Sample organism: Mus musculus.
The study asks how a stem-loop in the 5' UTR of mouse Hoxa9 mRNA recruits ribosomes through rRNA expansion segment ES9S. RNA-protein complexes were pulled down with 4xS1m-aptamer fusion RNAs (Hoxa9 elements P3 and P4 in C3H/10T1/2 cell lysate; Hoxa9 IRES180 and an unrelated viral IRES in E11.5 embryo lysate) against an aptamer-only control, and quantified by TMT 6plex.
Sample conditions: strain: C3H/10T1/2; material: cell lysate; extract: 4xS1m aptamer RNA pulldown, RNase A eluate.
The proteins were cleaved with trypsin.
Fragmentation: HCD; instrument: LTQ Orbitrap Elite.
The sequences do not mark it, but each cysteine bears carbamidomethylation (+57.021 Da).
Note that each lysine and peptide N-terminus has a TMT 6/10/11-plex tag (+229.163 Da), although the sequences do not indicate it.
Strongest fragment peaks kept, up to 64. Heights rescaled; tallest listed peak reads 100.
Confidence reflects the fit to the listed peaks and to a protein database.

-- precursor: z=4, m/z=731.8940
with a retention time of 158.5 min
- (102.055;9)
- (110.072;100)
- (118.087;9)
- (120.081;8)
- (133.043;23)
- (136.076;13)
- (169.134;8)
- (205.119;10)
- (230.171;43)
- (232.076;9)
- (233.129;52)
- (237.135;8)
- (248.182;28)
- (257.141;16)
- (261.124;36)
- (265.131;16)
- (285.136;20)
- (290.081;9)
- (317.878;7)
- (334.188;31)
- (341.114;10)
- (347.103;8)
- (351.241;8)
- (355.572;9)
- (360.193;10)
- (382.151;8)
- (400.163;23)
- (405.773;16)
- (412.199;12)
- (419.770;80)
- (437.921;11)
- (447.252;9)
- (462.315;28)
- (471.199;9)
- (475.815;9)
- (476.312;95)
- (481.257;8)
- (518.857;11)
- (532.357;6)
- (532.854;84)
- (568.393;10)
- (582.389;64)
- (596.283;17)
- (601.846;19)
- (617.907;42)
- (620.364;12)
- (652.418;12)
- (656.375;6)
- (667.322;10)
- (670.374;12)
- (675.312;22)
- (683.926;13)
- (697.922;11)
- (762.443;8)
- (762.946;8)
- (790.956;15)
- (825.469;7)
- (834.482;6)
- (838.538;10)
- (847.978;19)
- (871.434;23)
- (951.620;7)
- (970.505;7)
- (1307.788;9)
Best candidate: NKHIIVACEGNPYVPVHFDASV (confident, 99%)
Chemical formula: C127[13C]8H208N32[15N]2O36S; Theoretical neutral mass: 2923.5420 Da; Precursor mass error: +1.7 ppm; Explained intensity: 78%; Bonds covered: 15 of 21; Observed mass: 2923.547 Da; Peptide ends: one end was not made by the enzyme
Labelled peaks:
| m/z | ion |
|---|---|
| 102.055 | Imm-E |
| 110.072 | Imm-H |
| 118.087 | y1 |
| 120.081 | Imm-F |
| 133.043 | Imm-C(cam) |
| 136.076 | Imm-Y |
| 205.119 | y2 |
| 230.171 | cleaved tag |
| 232.076 | internal AC |
| 233.129 | internal PY-CO |
| 237.135 | internal VH |
| 257.141 | internal HF-CO |
| 261.124 | internal PY |
| 285.136 | internal HF |
| 290.081 | internal CE |
| 317.878 | b4+++ |
| 334.188 | internal PVH |
| 347.103 | internal CEG |
| 351.241 | b2++ |
| 355.572 | b5+++ |
| 360.193 | internal PYV |
| 400.163 | internal HFD |
| 419.770 | b3++ |
| 471.199 | internal HFDA |
| 476.312 | b4++ |
| 481.257 | internal PVHF |
| 532.854 | b5++ |
| 582.389 | b6++ |
| 596.283 | internal PVHFD |
| 617.907 | b7++ |
| 667.322 | internal PVHFDA |
| 675.312 | y6 |
| 697.922 | b8++ |
| 762.443 | b9++ |
| 762.946 | b9++ 13C |
| 790.956 | b10++ |
| 838.538 | b3 |
| 847.978 | b11++ |
| 871.434 | y8 |
| 951.620 | b4 |
| 970.505 | y9 |